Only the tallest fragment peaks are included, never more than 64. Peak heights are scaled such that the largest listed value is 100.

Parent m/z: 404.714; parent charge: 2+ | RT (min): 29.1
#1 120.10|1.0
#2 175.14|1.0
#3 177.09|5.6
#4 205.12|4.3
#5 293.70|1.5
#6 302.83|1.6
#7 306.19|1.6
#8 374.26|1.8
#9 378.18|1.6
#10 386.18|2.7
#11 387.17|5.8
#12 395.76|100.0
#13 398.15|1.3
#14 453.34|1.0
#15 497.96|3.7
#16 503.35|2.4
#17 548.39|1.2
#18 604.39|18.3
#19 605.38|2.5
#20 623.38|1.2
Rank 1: GFTELNK, firm
Mods: none
Molecular formula: C36H57N9O12
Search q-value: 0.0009
Observed mass: 807.413 Da
Residues whose order the peaks leave open: G1-F2, L5-K7
Fragment annotation: imm(F) 120.10; a2 177.09; b2 205.12; b3 306.19; y3 374.26; parent-H2O++ 395.76; y4 503.35; y5 604.39; y5 M+1 605.38

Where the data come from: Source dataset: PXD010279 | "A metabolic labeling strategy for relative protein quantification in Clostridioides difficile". Source organism: Clostridioides difficile 630. The protease here was trypsin. The measurements used LTQ Orbitrap Velos as the mass spectrometer and CID for fragmentation. Fragment masses are of low resolution, good to about 0.5 m/z.